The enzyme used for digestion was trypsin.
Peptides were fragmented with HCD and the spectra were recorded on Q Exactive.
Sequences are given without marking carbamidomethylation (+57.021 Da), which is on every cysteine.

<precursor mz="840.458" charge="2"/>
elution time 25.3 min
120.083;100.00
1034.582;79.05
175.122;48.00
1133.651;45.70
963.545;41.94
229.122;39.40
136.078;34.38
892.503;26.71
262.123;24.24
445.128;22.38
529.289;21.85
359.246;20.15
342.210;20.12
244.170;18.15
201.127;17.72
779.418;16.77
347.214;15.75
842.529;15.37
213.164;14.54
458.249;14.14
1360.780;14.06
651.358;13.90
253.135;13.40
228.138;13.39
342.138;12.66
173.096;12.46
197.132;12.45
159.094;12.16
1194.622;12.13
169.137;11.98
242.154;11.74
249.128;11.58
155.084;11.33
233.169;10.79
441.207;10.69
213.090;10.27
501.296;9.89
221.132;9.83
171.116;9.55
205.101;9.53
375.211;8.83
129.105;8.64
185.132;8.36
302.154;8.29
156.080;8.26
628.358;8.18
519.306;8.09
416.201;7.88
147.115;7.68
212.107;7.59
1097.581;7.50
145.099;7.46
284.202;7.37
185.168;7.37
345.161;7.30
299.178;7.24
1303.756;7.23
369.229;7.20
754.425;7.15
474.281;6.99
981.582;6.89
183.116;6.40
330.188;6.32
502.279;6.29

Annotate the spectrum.
immonium F = 120.083; y9 = 1034.582; y1 = 175.122; y10 = 1133.651; y8 = 963.545; immonium Y = 136.078; y7 = 892.503; int(FGG) = 262.123; b6-H2O = 529.289; y3 = 359.246; y6 = 779.418; int(LV) = 213.164; y13 = 1360.780; y5 = 651.358; int(GGL) = 228.138; b2 = 173.096; int(LQ) = 242.154; int(TF) = 249.128; b2-H2O = 155.084; int(TF-CO) = 221.132; int(GL) = 171.116; int(FG) = 205.101; int(FGGL) = 375.211; int(AL) = 185.132; b3-H2O = 302.154; b7-H2O = 628.358; b5-H2O = 416.201; a2 = 145.099; int(LVA) = 284.202; int(LV-CO) = 185.168; y12 = 1303.756; y14^2 = 754.425

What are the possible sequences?
ATFGGLVAALQYEALR
Match confidence: 99%

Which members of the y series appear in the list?
y1, y3, y5, y6, y7, y8, y9, y10, y12, y13 and y14.